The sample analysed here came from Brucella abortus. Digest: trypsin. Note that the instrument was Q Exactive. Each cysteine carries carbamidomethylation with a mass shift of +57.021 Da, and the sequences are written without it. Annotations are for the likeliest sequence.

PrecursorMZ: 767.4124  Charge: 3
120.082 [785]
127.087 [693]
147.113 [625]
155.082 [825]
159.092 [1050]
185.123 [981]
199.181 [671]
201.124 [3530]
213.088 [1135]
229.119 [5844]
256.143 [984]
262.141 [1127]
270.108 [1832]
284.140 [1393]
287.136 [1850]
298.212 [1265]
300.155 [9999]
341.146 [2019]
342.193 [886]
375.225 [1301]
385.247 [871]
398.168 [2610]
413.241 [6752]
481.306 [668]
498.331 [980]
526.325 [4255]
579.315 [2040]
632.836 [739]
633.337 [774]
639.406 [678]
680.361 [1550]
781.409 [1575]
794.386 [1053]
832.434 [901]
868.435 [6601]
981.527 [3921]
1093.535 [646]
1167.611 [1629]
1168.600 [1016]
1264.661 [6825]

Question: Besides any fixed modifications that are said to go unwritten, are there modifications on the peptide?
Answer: The answer is no.

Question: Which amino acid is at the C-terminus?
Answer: Residue: lysine (K).

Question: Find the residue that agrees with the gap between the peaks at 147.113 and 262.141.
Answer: Peak-to-peak difference 115.028; matches aspartate (D), residue mass 115.027.

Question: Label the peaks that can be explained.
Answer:
m/z 147.113: y1 +K
m/z 262.141: y2 +D
m/z 375.225: y3 +L
m/z 579.315: y5 +GF
m/z 680.361: y6 +T
m/z 781.409: y7 +T
m/z 868.435: y8 +S
m/z 981.527: y9 +L
m/z 1167.611: y10 +W
m/z 1264.661: y11 +P
m/z 632.836: y11++
m/z 229.119: b2 +DL
m/z 300.155: b3 +A
m/z 413.241: b4 +L
m/z 526.325: b5 +L
m/z 639.406: b6 +I
m/z 794.386: y14-NH3++
m/z 201.124: a2
m/z 385.247: a4
m/z 498.331: a5
m/z 127.087: int(GP-CO)
m/z 155.082: int(GP)
m/z 213.088: int(PD)
m/z 256.143: int(PW-CO)
m/z 270.108: int(GPD)
m/z 284.140: int(PW)
m/z 298.212: int(LAL)
m/z 341.146: int(PDQ)
m/z 398.168: int(GPDQ)
m/z 120.082: immonium F
m/z 159.092: immonium W
m/z 633.337: y11++ isotope

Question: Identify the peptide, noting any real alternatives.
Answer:
1. DLALLIGPDQPWLSTTGFLDK (prob. 0.99)

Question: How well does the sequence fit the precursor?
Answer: Error +2.3 ppm vs. calculated m/z 767.4106.

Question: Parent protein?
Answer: Isocitrate dehydrogenase [NADP] (BruAb1_1204, Q57CU2), residues 373 to 393.

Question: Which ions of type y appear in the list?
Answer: y1, y2, y3, y5, y6, y7, y8, y9, y10 and y11.

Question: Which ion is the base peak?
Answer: m/z 300.155 corresponds to b3, i.e. the first 3 residues (DLA), charge 1+.